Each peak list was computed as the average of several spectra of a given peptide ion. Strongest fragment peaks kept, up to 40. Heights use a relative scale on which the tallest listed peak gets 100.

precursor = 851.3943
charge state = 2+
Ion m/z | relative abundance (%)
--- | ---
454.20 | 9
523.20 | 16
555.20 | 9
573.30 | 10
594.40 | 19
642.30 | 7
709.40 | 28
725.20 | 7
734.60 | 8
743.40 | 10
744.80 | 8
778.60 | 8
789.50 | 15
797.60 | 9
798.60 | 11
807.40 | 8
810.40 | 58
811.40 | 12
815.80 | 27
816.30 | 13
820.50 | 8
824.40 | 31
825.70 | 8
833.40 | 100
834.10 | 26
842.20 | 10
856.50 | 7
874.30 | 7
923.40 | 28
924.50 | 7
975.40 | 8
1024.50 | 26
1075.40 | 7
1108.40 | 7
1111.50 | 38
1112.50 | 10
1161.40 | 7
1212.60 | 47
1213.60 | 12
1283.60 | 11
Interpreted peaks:
ion	m/z
y5	523.20
y6 +A	594.40
y7 +D	709.40
y8 +T	810.40
y9 +L	923.40
y10 +T	1024.50
y11 +S	1111.50
y12 +T	1212.60
y13 +A	1283.60
y13++	642.30
y15++ +TT	743.40
b11	1108.40
y15-H2O++	734.60
b6-H2O	573.30
b9-H2O	874.30
b10-H2O	975.40
b12-H2O	1161.40
p-H2O++	842.20
y8 isotope	811.40
y9 isotope	924.50
y11 isotope	1112.50
y12 isotope	1213.60
Best match: ESTTATSTLTDAGFGDK
Match probability: 99%
Other possibilities: none close
PTMs: none
Formula: C70H112N18O31
Theoretical neutral mass: 1700.7741 Da
Share of listed intensity explained: 56%
Protein: UPF0400 protein C337.03 (SPBC337.03, O74814)
Residues whose order the peaks leave open: E1-S2, G13-K17

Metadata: The sample originates from Schizosaccharomyces pombe. Ions fragmented via CID. Fragment masses are of low resolution, good to about 0.5 m/z.